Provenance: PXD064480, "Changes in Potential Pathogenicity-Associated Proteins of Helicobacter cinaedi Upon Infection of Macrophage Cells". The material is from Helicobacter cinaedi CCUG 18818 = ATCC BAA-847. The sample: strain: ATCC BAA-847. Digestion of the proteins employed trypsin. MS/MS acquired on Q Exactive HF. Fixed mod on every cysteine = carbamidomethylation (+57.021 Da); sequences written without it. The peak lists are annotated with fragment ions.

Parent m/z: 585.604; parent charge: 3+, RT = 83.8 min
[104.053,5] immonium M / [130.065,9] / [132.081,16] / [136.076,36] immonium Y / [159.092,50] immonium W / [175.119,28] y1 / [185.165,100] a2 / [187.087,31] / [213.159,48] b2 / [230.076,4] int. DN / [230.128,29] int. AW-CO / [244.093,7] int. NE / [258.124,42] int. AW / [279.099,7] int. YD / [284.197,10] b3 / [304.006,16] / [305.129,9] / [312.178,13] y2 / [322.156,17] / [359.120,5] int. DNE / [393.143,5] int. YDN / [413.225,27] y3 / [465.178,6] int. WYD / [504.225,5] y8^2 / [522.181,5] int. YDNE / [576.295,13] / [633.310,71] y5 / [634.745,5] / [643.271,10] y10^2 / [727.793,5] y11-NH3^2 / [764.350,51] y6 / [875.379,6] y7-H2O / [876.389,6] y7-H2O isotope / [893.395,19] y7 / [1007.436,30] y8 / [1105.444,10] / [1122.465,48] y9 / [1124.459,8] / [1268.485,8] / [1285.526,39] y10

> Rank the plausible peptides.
{"VLAWYDNEMGYTHR": 0.99}

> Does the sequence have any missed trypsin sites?
Count: 0.